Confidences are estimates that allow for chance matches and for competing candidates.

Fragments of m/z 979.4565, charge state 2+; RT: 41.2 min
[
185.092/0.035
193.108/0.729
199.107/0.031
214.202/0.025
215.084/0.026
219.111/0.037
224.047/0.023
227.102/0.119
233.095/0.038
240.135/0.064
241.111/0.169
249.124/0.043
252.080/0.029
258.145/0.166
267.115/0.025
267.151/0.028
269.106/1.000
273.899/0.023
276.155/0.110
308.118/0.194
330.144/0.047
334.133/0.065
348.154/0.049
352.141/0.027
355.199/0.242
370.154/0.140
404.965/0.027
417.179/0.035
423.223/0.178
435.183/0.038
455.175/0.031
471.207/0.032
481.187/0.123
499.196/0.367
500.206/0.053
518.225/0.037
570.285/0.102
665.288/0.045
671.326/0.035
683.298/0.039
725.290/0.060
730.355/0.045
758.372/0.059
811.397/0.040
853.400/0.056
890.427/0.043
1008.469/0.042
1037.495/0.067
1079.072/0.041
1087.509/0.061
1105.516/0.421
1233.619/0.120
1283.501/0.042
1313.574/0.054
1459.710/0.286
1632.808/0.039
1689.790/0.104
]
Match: HMTEPEKPSYSTFFEK [0.99]
Modifications: none | Precursor error: +2.9 ppm | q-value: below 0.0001 | Taxon: Leishmania mexicana | Measured neutral mass: 1956.898 Da
Peak annotations: 185.092 -> internal PS, 199.107 -> internal EP-CO, 215.084 -> internal MT-H2O, 227.102 -> internal EP, 233.095 -> internal MT, 241.111 -> a2, 249.124 -> internal TF, 258.145 -> y2-H2O, 269.106 -> b2, 276.155 -> y2, 330.144 -> internal PSY-H2O, 348.154 -> internal PSY, 352.141 -> b3-H2O, 355.199 -> internal PEK, 370.154 -> b3, 423.223 -> y3, 481.187 -> b4-H2O, 499.196 -> b4, 570.285 -> y4, 683.298 -> internal PSYSTF, 725.290 -> b6, 730.355 -> y12++, 758.372 -> y6, 1008.469 -> y8, 1087.509 -> y9-H2O, 1105.516 -> y9, 1233.619 -> y10, 1459.710 -> y12, 1689.790 -> y14

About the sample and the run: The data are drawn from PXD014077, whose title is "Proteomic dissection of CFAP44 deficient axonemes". Sample: Leishmania mexicana MHOM/GT/2001/U1103. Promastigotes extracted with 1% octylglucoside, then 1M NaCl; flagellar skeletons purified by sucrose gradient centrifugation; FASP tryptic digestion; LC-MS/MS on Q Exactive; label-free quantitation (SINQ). Recorded for this sample: strain: MHOM/GT/2001/U1103 Cas9 T7; material: flagellar skeletons (axonemes) of promastigotes; genotype: parental (Cas9 T7); extract: detergent- and salt-insoluble flagellar skeleton fraction. Protease: trypsin. The peptide ions were fragmented by HCD; the mass spectrometer was Q Exactive.